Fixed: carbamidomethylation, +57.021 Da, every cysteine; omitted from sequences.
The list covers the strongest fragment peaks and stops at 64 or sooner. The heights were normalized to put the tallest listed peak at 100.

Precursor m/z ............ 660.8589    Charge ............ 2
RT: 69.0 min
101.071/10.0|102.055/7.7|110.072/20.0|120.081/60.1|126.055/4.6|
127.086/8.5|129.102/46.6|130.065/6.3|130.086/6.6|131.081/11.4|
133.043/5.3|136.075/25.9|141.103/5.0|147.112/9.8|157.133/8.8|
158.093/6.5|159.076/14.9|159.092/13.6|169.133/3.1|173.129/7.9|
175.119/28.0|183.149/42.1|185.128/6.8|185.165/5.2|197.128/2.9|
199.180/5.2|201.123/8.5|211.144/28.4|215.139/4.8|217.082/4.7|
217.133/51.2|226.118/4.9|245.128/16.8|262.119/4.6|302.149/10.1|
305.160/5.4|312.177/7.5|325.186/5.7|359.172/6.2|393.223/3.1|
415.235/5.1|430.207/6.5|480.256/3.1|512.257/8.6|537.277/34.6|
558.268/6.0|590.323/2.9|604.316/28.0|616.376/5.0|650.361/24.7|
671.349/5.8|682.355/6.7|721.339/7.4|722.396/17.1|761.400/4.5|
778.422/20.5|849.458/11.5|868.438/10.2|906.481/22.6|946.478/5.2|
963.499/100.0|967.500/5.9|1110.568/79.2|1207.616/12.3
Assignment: LPFGGAQIGSAFR, probability 99%
Modifications: none | Chemical formula: C61H93N17O16 | Calculated mass: 1319.6986 Da | Error: +3.5 ppm | Backbone bonds with an ion: 11 of 12 | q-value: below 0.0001 | Order not shown by the fragments: A11-F12
Peak assignments: 175.119 (y1); 393.223 (y3); 480.256 (y4); 537.277 (y5); 650.361 (y6); 778.422 (y7); 849.458 (y8); 906.481 (y9); 963.499 (y10); 1110.568 (y11); 1207.616 (y12); 604.316 (y12(2+)); 211.144 (b2); 415.235 (b4); 671.349 (b7); 158.093 (y1-NH3); 305.160 (y2-NH3); 761.400 (y7-NH3); 946.478 (y10-NH3); 183.149 (a2); 131.081 (internal SA-CO); 159.076 (internal SA); 217.133 (internal PF-CO); 245.128 (internal PF); 262.119 (internal FGG); 302.149 (internal PFG); 359.172 (internal PFGG); 430.207 (internal PFGGA); 558.268 (internal PFGGAQ); 101.071 (immonium Q); 120.081 (immonium F)

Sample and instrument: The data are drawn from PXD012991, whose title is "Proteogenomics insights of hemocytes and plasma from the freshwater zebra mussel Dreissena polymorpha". The sample was prepared from Dreissena polymorpha. Protein digestion was performed with trypsin. Instrument used: Q Exactive.